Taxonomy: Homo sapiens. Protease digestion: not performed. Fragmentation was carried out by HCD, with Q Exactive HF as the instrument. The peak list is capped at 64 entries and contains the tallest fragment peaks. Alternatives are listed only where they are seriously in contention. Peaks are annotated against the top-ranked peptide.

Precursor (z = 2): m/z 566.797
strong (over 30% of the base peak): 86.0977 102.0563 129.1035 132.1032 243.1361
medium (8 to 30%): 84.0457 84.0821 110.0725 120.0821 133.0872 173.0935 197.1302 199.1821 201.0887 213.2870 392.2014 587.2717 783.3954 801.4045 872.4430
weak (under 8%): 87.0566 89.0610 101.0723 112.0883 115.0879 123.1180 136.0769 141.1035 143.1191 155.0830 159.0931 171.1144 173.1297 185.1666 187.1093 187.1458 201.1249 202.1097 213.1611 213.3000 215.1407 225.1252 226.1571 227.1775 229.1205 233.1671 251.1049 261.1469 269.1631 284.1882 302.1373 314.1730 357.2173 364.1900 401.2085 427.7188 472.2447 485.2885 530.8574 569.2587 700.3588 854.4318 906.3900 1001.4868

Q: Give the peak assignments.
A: 84.0457 E-H2O immonium, 84.0821 K-NH3 immonium, 86.0977 L/I immonium, 102.0563 E immonium, 132.1032 y(1), 155.0830 int TA-H2O, 173.0935 int TA, 187.1458 int LT-CO, 197.1302 int LT-H2O, 201.0887 int AE, 201.1249 int EV-CO, 215.1407 int LT, 229.1205 int EV, 243.1361 y(2)-H2O, 261.1469 y(2), 302.1373 int TAE, 314.1730 y(3)-H2O, 357.2173 b(3), 392.2014 b(7)-H2O²⁺, 401.2085 b(7)²⁺, 427.7188 b(8)-H2O²⁺, 472.2447 b(4), 569.2587 b(5)-H2O, 587.2717 b(5), 700.3588 b(6), 783.3954 b(7)-H2O, 801.4045 b(7), 854.4318 b(8)-H2O, 872.4430 b(8), 1001.4868 b(9)

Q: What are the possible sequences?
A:
* KEVDDLTAEL (prob. 99%)

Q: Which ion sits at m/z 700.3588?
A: That's b(6) at m/z 700.3588, in other words the first 6 residues (KEVDDL), charge 1+.

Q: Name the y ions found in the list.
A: y1 and y2.